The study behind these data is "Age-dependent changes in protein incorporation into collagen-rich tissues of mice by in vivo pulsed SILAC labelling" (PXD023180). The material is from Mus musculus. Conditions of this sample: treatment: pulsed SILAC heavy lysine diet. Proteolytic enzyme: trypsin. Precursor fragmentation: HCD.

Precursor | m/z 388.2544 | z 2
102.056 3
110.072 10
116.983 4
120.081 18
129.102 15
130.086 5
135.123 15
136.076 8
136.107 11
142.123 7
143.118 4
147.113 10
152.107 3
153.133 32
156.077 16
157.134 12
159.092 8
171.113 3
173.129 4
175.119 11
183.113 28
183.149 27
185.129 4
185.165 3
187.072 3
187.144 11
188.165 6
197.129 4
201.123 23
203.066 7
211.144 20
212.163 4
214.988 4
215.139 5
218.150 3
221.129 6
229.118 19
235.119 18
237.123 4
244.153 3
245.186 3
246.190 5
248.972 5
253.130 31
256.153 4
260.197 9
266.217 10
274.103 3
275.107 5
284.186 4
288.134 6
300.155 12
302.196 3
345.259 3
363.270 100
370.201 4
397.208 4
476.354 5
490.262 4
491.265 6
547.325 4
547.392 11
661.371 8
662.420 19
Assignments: 153.133 [y1], 266.217 [y2], 363.270 [y3], 476.354 [y4], 547.392 [y5], 662.420 [y6], 229.118 [b2], 300.155 [b3], 135.123 [y1-H2O], 136.107 [y1-NH3], 345.259 [y3-H2O], 201.123 [a2], 397.208 [DAIP internal]
Peptide candidates: {"IDAIPIK[Label:13C(6)]": 0.50, "LDAIPIK[Label:13C(6)]": 0.50}
Neutral mass: 774.494 Da